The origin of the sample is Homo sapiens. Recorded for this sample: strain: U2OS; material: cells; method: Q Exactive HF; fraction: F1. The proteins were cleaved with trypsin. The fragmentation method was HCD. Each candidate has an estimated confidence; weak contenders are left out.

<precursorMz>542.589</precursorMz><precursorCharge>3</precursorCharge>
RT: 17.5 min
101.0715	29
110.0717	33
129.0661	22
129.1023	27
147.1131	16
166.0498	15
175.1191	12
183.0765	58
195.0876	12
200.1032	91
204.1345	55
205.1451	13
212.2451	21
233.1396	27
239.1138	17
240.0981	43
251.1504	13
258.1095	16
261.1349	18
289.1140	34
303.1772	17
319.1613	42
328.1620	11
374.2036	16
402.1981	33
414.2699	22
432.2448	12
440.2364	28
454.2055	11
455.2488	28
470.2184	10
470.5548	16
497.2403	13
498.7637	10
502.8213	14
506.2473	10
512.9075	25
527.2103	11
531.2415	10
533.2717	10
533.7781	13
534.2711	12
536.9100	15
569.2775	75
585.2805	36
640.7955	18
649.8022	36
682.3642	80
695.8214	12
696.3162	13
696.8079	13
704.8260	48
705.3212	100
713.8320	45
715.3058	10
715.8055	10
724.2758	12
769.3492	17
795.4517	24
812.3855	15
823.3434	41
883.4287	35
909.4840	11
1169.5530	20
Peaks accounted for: Q immonium = 101.0715; H immonium = 110.0717; y1-H2O = 129.1023; y1 = 147.1131; b2-NH3 = 183.0765; b2 = 200.1032; y2 = 204.1345; internal-QE-H2O = 240.0981; internal-HL = 251.1504; internal-QE = 258.1095; y3 = 319.1613; b3 = 328.1620; y4 = 432.2448; y9-H2O^2 = 497.2403; y9^2 = 506.2473; b5-NH3 = 527.2103; parent-NH3^3 = 536.9100; y11^2 = 585.2805; y12-H2O^2 = 640.7955; y12^2 = 649.8022; y13-H2O^2 = 704.8260; y13-NH3^2 = 705.3212; y13^2 = 713.8320; y14-NH3^2 = 769.3492; y7 = 812.3855; y8 = 883.4287; y11 = 1169.5530
Proposed sequence: AQQESAQAENHLN[Deamidated]GK (almost certain, 99%)
Modified residues: deamidation on N13 | Theoretical neutral mass: 1624.7441 Da | Protein's organism: Homo sapiens | Observed mass: 1624.745 Da | Residues the ladder does not order: A1-Q2, S5-A6, E9-H11